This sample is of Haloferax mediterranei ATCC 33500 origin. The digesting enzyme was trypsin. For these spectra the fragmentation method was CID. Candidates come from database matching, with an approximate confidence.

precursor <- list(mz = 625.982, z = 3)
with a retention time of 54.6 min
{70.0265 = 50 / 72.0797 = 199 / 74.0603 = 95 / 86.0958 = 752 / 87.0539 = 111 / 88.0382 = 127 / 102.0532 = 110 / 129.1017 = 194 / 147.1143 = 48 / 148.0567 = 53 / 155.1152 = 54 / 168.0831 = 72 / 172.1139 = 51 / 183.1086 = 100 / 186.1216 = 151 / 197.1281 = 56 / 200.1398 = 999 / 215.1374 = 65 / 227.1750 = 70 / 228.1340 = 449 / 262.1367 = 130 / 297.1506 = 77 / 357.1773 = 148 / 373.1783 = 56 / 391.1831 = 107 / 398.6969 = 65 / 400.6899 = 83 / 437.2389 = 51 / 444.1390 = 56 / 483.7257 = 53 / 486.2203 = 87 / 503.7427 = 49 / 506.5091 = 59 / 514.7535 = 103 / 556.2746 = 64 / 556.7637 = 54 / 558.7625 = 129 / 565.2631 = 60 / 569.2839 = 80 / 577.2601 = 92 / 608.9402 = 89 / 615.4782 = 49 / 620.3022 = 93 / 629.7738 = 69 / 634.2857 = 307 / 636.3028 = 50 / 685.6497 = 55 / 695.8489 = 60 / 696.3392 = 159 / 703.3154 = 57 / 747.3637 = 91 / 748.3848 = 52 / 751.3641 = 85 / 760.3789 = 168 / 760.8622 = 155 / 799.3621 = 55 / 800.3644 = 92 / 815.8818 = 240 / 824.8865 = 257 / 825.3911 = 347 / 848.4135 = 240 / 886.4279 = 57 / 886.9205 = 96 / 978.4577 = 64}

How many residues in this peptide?
The peptide has 16 residues.

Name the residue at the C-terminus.
Lysine (K).

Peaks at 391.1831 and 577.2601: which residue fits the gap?
The gap is 186.0770, which matches tryptophan (W), residue mass 186.0793.

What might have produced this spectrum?
NLEEGKEVETLGWEDK
Reliability: 90%
Also possible: -

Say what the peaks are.
72.0797 -> immonium V; 74.0603 -> y1^2; 86.0958 -> immonium L/I; 87.0539 -> a1; 88.0382 -> immonium D; 129.1017 -> y1-H2O; 147.1143 -> y1; 186.1216 -> internal-GK; 197.1281 -> internal-TL-H2O; 200.1398 -> a2; 215.1374 -> internal-TL; 228.1340 -> b2; 262.1367 -> y2; 357.1773 -> b3; 373.1783 -> y3-H2O; 391.1831 -> y3; 400.6899 -> b7^2; 486.2203 -> b4; 514.7535 -> b9^2; 556.2746 -> b10-H2O^2; 556.7637 -> b10-NH3^2; 565.2631 -> b10^2; 577.2601 -> y4; 620.3022 -> prec-NH3^3; 634.2857 -> y5; 695.8489 -> y12^2; 747.3637 -> y6; 751.3641 -> y13-H2O^2; 760.3789 -> y13^2; 799.3621 -> b14-NH3^2; 800.3644 -> b7; 815.8818 -> y14-H2O^2; 824.8865 -> y14^2; 825.3911 -> y14^2 isotope; 848.4135 -> y7

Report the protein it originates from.
Inorganic pyrophosphatase (ppa, I3R2F0), residues 143 to 158.

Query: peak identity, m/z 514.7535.
The peak at m/z 514.7535 is b9^2: the first 9 residues (NLEEGKEVE), charge 2+.

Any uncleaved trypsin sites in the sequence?
1 skipped, after K6.

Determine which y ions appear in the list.
y1, y2, y3, y4, y5, y6, y7, y12, y13 and y14.